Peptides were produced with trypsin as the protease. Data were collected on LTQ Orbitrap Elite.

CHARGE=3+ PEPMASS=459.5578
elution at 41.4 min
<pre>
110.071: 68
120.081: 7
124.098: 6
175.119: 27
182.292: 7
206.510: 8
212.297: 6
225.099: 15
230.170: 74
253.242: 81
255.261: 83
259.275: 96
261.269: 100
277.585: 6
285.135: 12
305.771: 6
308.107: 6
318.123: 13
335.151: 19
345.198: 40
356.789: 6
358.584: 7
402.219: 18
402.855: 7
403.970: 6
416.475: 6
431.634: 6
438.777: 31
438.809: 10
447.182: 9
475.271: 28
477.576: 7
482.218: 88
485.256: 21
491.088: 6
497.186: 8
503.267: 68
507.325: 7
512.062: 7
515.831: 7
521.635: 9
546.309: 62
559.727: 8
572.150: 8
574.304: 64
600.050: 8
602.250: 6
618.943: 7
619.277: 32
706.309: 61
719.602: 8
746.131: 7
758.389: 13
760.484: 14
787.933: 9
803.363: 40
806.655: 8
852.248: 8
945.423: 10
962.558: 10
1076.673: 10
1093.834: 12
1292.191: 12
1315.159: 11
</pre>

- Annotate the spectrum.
  y1 +R (175.119) | y2 +C(cam) (335.151) | y3 +F (482.218) | y4 +H (619.277) | y5 +S (706.309) | y6 +P (803.363) | b1 +(tmt)-N(deam) (345.198) | b2 +G (402.219) | b3 +T (503.267) | b4 +A (574.304) | b6 +PS (758.389) | y2-NH3 (318.123) | y4-NH3 (602.250) | b3-H2O (485.256) | a3 (475.271) | a4 (546.309) | internal-SH (225.099) | internal-HF (285.135) | internal-FC(cam) (308.107) | immonium H (110.071) | immonium F (120.081) | tag ion (230.170)

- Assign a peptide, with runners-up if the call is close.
  (tmt)-N(deam)GTAPSHFC(cam)R
Estimated confidence: 99%